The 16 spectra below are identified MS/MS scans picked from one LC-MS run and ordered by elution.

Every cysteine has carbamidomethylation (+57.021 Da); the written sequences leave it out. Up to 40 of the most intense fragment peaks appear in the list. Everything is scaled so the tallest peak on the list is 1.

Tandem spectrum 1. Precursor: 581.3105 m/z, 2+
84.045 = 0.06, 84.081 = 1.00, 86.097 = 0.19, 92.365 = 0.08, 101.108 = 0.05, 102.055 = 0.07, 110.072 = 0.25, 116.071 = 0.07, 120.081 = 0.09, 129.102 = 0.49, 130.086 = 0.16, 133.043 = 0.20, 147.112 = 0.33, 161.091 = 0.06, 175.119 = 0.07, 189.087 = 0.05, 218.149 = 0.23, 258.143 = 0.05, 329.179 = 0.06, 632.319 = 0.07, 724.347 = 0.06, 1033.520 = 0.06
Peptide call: KGASSVEGVEAK (high, 90%)
Peak annotations: imm E-H2O = 84.045 | imm K-NH3 = 84.081 | a1 = 101.108 | imm E = 102.055 | y1-H2O = 129.102 | y1-NH3 = 130.086 | y1 = 147.112 | y2 = 218.149 | y3-H2O = 329.179 | y6 = 632.319 | y11 = 1033.520

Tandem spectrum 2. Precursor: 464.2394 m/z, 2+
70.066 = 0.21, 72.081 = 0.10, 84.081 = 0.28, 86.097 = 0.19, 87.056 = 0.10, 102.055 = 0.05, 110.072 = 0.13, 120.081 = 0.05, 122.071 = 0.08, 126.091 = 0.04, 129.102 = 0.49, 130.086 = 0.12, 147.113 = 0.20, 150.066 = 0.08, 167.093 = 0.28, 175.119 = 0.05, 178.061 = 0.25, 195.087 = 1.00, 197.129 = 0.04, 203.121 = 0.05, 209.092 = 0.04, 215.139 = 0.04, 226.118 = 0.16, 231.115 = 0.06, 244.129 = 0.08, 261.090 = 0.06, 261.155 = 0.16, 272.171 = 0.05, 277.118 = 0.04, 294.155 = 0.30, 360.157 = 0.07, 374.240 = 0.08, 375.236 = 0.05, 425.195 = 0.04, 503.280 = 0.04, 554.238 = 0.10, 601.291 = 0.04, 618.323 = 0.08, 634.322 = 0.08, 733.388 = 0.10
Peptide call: GHVMELNK (very high, 99%)
Peak annotations: imm V = 72.081 | imm K-NH3 = 84.081 | imm L/I = 86.097 | imm N = 87.056 | imm E = 102.055 | imm H = 110.072 | y1-H2O = 129.102 | y1-NH3 = 130.086 | y1 = 147.113 | a2 = 167.093 | b2 = 195.087 | int VM-CO = 203.121 | int VM = 231.115 | y2-NH3 = 244.129 | int ME = 261.090 | y2 = 261.155 | b3 = 294.155 | int VME = 360.157 | y3 = 374.240 | b4 = 425.195 | y4 = 503.280 | b5 = 554.238 | y5 = 634.322 | y6 = 733.388

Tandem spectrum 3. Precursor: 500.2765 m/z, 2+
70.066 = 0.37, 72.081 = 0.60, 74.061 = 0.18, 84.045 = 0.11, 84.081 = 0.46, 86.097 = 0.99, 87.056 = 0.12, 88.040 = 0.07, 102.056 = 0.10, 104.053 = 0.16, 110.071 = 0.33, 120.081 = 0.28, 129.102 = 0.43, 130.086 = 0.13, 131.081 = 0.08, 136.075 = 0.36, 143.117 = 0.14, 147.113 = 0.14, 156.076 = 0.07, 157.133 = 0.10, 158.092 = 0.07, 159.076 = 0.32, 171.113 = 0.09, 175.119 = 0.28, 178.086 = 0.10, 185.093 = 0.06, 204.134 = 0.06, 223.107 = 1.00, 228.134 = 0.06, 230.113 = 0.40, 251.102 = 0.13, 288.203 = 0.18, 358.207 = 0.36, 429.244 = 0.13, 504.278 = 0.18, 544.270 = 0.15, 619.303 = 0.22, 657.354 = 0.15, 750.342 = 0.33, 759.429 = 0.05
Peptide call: TGALLDAPGGK (very high, 99%)
Peak annotations: imm P = 70.066 | a1 = 74.061 | imm K-NH3 = 84.081 | imm L/I = 86.097 | imm D = 88.040 | y1-H2O = 129.102 | y1-NH3 = 130.086 | a2 = 131.081 | y1 = 147.113 | b2 = 159.076 | y2 = 204.134 | b3 = 230.113 | y4 = 358.207 | y5 = 429.244 | y6 = 544.270 | y7 = 657.354

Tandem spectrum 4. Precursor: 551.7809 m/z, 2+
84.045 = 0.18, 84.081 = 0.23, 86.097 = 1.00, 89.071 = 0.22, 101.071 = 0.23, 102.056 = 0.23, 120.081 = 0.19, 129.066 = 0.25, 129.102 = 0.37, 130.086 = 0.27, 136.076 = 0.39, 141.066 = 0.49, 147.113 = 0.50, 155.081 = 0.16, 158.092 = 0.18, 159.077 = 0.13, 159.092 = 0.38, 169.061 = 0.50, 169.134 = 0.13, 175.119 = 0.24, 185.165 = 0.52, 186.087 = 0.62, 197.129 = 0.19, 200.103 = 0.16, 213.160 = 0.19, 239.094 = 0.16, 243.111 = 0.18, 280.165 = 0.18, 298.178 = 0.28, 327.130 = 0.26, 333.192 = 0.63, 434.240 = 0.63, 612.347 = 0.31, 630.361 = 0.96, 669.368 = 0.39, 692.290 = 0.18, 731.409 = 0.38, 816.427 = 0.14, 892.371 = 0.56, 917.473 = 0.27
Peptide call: ANGETPVTWK (very high, 99%)
Peak annotations: imm E-H2O = 84.045 | imm K-NH3 = 84.081 | imm E = 102.056 | y1-H2O = 129.102 | y1-NH3 = 130.086 | y1 = 147.113 | a2 = 158.092 | imm W = 159.092 | b2-NH3 = 169.061 | int PV-CO = 169.134 | b2 = 186.087 | int PV = 197.129 | b3 = 243.111 | int TPV-H2O = 280.165 | int TPV = 298.178 | y2 = 333.192 | y3 = 434.240 | y5-H2O = 612.347 | y5 = 630.361 | y6 = 731.409 | y8 = 917.473

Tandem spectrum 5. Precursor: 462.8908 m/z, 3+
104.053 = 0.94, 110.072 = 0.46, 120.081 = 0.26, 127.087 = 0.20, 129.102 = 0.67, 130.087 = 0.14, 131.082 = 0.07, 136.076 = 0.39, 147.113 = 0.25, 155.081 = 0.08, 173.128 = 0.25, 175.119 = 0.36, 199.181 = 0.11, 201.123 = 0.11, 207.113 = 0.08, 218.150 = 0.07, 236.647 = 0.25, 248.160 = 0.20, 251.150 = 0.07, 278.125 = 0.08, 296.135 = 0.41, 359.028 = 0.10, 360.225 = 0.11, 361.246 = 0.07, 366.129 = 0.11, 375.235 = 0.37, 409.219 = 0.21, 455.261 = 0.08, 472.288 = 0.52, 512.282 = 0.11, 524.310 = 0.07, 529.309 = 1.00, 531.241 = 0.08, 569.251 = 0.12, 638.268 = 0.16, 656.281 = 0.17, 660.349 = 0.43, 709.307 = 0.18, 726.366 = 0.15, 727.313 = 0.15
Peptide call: SAHICSAMGPSIR (very high, 99%)
Peak annotations: imm M = 104.053 | imm H = 110.072 | int GP-CO = 127.087 | a2 = 131.082 | int GP = 155.081 | int SI-CO = 173.128 | y1 = 175.119 | int SI = 201.123 | y4(2+) = 236.647 | int HI = 251.150 | b3-H2O = 278.125 | b3 = 296.135 | y3 = 375.235 | b4 = 409.219 | y4-NH3 = 455.261 | y4 = 472.288 | y5-NH3 = 512.282 | y5 = 529.309 | b5 = 569.251 | b6-H2O = 638.268 | b6 = 656.281 | y6 = 660.349 | b7-H2O = 709.307 | b7 = 727.313
Probable second peptide in the scan: SKDEAMSDYITK, charge 3, m/z 463.22; its peaks: y1 = 147.113 | y2 = 248.160 | y3 = 361.246 | y4 = 524.310 | b5 = 531.241 | y6 = 726.366

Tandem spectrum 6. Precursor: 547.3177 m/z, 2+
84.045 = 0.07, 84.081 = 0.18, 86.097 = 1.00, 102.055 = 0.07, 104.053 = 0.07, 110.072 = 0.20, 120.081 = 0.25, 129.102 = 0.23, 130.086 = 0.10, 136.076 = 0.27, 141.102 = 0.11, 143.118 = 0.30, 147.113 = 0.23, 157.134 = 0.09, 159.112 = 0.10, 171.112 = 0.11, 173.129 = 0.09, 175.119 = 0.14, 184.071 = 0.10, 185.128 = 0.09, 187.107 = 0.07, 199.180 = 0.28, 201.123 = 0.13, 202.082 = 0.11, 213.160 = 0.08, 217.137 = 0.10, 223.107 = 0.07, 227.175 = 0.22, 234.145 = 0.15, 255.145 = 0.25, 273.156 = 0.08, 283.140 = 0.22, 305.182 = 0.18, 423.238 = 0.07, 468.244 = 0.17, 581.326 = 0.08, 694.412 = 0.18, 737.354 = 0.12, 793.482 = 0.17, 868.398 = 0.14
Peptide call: GGSVVLLYASK (very high, 99%)
Peak annotations: imm K-NH3 = 84.081 | imm L/I = 86.097 | y1-H2O = 129.102 | y1-NH3 = 130.086 | imm Y = 136.076 | y1 = 147.113 | int SV-CO = 159.112 | b3-H2O = 184.071 | int SV = 187.107 | int LL-CO = 199.180 | b3 = 202.082 | int VL = 213.160 | int LL = 227.175 | y2 = 234.145 | b4-H2O = 283.140 | y3 = 305.182 | y4 = 468.244 | y5 = 581.326 | y6 = 694.412 | y7 = 793.482

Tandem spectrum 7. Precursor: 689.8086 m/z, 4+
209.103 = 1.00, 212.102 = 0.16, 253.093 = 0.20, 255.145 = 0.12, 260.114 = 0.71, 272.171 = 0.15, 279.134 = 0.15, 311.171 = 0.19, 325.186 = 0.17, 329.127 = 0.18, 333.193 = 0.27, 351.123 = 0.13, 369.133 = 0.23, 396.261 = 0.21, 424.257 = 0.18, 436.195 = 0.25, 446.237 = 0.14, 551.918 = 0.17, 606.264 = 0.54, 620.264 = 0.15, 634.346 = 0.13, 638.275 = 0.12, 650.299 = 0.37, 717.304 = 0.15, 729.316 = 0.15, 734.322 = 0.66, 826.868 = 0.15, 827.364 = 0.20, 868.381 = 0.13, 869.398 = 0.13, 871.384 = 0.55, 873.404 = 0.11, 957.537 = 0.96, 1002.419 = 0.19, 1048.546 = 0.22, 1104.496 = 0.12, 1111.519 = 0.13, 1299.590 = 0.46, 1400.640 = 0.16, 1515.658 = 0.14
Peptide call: HACPATFTFAHDTPSLMHQCSSPR (very high, 99%)
Peak annotations: b2 = 209.103 | int HD = 253.093 | y2-NH3 = 255.145 | b5-H2O(2+) = 260.114 | y2 = 272.171 | int ACP = 329.127 | b3-H2O = 351.123 | b3 = 369.133 | y7(2+) = 436.195 | y4 = 446.237 | y5 = 606.264 | b6-H2O = 620.264 | b6 = 638.275 | y11(2+) = 650.299 | y6-NH3 = 717.304 | b13(2+) = 729.316 | y6 = 734.322 | y14(2+) = 826.868 | y14(2+)+i = 827.364 | b8-H2O = 868.381 | y7 = 871.384 | y8 = 1002.419 | b10 = 1104.496 | y11 = 1299.590 | y12 = 1400.640 | y13 = 1515.658

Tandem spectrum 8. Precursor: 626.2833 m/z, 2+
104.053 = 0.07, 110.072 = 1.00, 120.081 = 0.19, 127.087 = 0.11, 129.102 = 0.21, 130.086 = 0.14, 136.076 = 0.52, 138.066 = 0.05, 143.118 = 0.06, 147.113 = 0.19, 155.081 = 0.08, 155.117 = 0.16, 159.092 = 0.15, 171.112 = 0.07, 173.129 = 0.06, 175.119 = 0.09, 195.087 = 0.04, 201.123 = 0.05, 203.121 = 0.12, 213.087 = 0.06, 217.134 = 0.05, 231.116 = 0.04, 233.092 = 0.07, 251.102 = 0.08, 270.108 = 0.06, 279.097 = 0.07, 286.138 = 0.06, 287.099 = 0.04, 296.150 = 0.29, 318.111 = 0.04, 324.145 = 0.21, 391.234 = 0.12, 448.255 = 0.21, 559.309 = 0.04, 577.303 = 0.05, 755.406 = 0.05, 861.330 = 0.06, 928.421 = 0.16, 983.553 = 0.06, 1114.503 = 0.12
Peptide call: HWGYMEGPFK (very high, 99%)
Peak annotations: imm M = 104.053 | imm H = 110.072 | imm F = 120.081 | int GP-CO = 127.087 | y1-H2O = 129.102 | y1-NH3 = 130.086 | imm Y = 136.076 | y1 = 147.113 | int GP = 155.081 | imm W = 159.092 | a2 = 296.150 | int MEG = 318.111 | b2 = 324.145 | y3 = 391.234 | y4 = 448.255 | y5 = 577.303 | b7 = 861.330 | y8 = 928.421 | y9 = 1114.503

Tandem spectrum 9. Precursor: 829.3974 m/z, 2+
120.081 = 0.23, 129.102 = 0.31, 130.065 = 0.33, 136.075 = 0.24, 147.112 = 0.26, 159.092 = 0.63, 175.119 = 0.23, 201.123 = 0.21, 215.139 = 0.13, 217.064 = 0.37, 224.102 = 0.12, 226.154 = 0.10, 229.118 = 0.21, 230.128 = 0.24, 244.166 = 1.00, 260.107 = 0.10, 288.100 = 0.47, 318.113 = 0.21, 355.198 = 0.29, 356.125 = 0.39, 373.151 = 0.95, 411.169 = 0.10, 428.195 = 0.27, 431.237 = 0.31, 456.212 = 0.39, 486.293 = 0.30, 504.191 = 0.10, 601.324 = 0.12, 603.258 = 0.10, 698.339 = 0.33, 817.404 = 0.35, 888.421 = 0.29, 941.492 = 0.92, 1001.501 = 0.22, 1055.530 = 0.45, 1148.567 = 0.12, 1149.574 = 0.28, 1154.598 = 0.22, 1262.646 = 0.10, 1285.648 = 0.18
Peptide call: WADMVNPGSVDIEPK (very high, 99%)
Peak annotations: y1-H2O = 129.102 | y1 = 147.112 | imm W = 159.092 | int DI-CO = 201.123 | y2-H2O = 226.154 | int DI = 229.118 | a2 = 230.128 | y2 = 244.166 | int ADM = 318.113 | y3-H2O = 355.198 | b3 = 373.151 | int PGSVD = 456.212 | y4 = 486.293 | b4 = 504.191 | y5 = 601.324 | b5 = 603.258 | y9 = 941.492 | y10 = 1055.530 | y11 = 1154.598 | y12 = 1285.648

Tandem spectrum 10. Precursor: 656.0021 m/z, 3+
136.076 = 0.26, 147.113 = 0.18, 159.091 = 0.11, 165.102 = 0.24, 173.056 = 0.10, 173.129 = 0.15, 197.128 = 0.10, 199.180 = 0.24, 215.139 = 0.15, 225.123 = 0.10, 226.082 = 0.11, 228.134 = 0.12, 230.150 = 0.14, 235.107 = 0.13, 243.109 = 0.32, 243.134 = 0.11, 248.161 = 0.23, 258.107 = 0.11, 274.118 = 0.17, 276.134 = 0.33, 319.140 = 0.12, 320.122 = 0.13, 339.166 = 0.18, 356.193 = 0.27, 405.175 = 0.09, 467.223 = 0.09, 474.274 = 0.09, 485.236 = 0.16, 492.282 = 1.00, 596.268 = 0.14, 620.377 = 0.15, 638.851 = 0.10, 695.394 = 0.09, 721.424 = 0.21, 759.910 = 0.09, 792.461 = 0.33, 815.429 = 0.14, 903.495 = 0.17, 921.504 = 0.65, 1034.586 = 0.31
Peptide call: GDFQELNQIEATKPFTK (very high, 99%)
Peak annotations: y1 = 147.113 | b2 = 173.056 | int EL-CO = 215.139 | int EL-H2O = 225.123 | int LN = 228.134 | y2-H2O = 230.150 | int NQ = 243.109 | int EL = 243.134 | y2 = 248.161 | int QE = 258.107 | int FQ = 276.134 | b3 = 320.122 | int LNQ = 356.193 | int FQE = 405.175 | y4-H2O = 474.274 | int QELN = 485.236 | y4 = 492.282 | y5 = 620.377 | y11(2+) = 638.851 | y12(2+) = 695.394 | y6 = 721.424 | y13(2+) = 759.910 | y7 = 792.461 | y14-NH3(2+) = 815.429 | y8-H2O = 903.495 | y8 = 921.504 | y9 = 1034.586

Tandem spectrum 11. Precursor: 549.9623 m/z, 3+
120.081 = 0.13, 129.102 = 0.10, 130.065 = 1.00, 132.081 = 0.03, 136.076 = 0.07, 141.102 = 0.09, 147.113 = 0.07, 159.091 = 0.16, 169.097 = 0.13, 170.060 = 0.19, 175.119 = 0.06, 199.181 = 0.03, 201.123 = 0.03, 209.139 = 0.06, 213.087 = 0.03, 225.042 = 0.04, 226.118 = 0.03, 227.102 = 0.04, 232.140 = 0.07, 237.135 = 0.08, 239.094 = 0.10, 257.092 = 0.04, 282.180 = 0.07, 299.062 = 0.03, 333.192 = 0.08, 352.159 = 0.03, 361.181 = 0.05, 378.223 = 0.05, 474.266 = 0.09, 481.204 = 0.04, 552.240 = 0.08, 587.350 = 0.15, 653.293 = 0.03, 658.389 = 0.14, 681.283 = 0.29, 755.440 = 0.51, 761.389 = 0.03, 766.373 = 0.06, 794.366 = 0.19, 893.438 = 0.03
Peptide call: HVDEAELVPALLEGR (very high, 99%)
Peak annotations: int PA-CO = 141.102 | int PA = 169.097 | y1 = 175.119 | a2 = 209.139 | y2 = 232.140 | b2 = 237.135 | int PAL = 282.180 | b3 = 352.159 | y3 = 361.181 | y7(2+) = 378.223 | y4 = 474.266 | b4 = 481.204 | b5 = 552.240 | y5 = 587.350 | y6 = 658.389 | b6 = 681.283 | y7 = 755.440 | a7 = 766.373 | b7 = 794.366 | b8 = 893.438

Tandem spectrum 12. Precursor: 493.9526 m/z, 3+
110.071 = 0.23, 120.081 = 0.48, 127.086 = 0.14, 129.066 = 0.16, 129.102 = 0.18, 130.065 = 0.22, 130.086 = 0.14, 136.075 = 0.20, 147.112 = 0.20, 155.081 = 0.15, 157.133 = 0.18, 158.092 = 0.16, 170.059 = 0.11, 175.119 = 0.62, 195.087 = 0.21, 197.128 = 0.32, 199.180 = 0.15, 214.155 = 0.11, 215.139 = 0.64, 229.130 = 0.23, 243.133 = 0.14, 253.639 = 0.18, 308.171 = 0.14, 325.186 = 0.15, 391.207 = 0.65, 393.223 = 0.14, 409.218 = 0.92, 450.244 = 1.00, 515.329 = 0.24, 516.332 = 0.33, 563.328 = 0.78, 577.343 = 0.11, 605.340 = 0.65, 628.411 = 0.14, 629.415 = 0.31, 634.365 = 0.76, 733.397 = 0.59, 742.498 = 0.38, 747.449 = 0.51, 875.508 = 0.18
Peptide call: HGLTPVQLALGFAR (very high, 99%)
Peak annotations: imm H = 110.071 | imm F = 120.081 | y1-NH3 = 158.092 | y1 = 175.119 | b2 = 195.087 | int PV = 197.128 | int LT = 215.139 | y2-NH3 = 229.130 | b5(2+) = 253.639 | b3 = 308.171 | int PVQ = 325.186 | b4-H2O = 391.207 | y3 = 393.223 | b4 = 409.218 | y4 = 450.244 | y5 = 563.328 | a6 = 577.343 | b6 = 605.340 | y6 = 634.365 | b7 = 733.397 | y7 = 747.449 | y8 = 875.508

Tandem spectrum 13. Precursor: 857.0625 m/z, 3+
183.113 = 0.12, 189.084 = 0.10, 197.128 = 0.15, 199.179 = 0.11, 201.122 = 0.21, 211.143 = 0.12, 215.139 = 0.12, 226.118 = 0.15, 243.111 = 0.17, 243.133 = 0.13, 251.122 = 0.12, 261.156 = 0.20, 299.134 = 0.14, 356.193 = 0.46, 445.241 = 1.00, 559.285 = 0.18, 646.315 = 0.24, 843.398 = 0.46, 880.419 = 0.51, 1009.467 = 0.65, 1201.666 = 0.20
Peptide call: LGNALMQDPSMSAMLESFSNPSNK (high, 90%)
Peak annotations: int LE-CO = 215.139 | int GNA = 243.111 | int LE = 243.133 | y2 = 261.156 | int SNP = 299.134 | b4 = 356.193 | y4 = 445.241 | y5 = 559.285 | y6 = 646.315 | b8 = 843.398 | y8 = 880.419 | y9 = 1009.467

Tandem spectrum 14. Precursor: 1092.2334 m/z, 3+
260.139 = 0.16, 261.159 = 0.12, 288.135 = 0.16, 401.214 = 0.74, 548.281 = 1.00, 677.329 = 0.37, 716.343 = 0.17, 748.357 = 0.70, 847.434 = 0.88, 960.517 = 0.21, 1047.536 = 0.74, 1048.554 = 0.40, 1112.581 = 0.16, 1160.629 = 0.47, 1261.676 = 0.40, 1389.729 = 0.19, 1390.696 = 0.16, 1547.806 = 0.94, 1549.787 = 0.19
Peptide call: TWDGQKPISVLGSTGSIGTQTLSIVAEFPER (high, 90%)
Peak annotations: a2 = 260.139 | b2 = 288.135 | y3 = 401.214 | y4 = 548.281 | y5 = 677.329 | b6 = 716.343 | y6 = 748.357 | y7 = 847.434 | y8 = 960.517 | y9 = 1047.536 | b10 = 1112.581 | y10 = 1160.629 | y11 = 1261.676 | y12 = 1389.729 | y14 = 1547.806

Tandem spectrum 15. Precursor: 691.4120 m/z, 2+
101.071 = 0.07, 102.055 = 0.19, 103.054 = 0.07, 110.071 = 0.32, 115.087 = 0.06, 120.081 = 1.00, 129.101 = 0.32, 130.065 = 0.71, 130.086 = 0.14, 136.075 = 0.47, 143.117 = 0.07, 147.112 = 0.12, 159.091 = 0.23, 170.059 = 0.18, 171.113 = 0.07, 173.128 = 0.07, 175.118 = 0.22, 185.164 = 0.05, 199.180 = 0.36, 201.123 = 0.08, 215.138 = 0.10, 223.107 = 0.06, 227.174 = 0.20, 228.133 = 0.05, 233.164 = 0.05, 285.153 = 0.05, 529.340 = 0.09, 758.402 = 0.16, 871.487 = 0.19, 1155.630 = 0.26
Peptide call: LLGNLLNDILQR (high, 90%)
Peak annotations: imm Q = 101.071 | y1 = 175.118 | a2 = 199.180 | b2 = 227.174 | int LGN = 285.153 | y4 = 529.340 | y6 = 758.402 | y7 = 871.487 | y10 = 1155.630

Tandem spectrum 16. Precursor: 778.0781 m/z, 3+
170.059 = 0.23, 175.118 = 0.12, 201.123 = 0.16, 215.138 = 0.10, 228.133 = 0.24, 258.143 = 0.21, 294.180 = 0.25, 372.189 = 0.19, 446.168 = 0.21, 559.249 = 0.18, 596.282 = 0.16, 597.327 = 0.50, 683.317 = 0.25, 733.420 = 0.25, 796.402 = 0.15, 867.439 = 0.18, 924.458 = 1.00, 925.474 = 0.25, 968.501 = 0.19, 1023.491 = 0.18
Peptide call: SGLNPGTLLDVLDLGAISNGMFK (high, 90%)
Peak annotations: int IS = 201.123 | int TL = 215.138 | int LN = 228.133 | b3 = 258.143 | y2 = 294.180 | b4 = 372.189 | y5 = 596.282 | int PGTLLD = 597.327 | y6 = 683.317 | y7 = 796.402 | y8 = 867.439 | y9 = 924.458 | b10 = 968.501

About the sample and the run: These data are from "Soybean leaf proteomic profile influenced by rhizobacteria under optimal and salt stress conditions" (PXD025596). The sample was obtained from Glycine max. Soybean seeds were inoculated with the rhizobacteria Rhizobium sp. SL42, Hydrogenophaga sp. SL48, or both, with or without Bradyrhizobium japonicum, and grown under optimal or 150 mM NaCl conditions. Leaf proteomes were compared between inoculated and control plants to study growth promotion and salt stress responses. Sample conditions: material: leaf; setting: growth chamber, vermiculite; time: 28 days after planting. The protease used was trypsin. Data acquired on Q Exactive HF.